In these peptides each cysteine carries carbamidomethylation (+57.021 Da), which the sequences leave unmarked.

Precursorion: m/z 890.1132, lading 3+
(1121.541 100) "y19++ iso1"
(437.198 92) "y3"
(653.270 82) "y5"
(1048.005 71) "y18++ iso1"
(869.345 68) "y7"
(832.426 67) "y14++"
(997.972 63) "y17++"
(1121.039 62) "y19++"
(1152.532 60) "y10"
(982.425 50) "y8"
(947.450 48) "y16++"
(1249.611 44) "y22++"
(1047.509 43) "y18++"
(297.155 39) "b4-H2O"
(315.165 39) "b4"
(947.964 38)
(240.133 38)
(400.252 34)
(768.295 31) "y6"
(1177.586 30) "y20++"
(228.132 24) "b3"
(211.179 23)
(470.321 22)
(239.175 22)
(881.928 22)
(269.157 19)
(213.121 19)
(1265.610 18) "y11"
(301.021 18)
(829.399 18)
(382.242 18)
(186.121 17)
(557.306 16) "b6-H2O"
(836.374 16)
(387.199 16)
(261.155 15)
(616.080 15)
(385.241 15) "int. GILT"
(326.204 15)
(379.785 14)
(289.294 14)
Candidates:
* GIGSLFVTN(+0.98)DREIIGILTDTDMMR	strong, 90%
Elemental formula: C114H190N30O39S2
Mass error: -2.6 ppm
Cleavages seen: 15 of 23
Organism: Nitrospira moscoviensis
Neutral mass: 2667.318 Da

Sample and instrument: Taxonomy: Nitrospira moscoviensis. Experimental condition: run type: fraction series; strain: M-1; genome: NZ_CP011801.1; material: cells; medium: NOB mineral salts medium with nitrite; setting: membrane bioreactor, steady state; extract: soluble protein fraction, high pH reversed-phase fractionated; fraction: high pH fraction 7. The digest was prepared with trypsin. The data come from Q Exactive.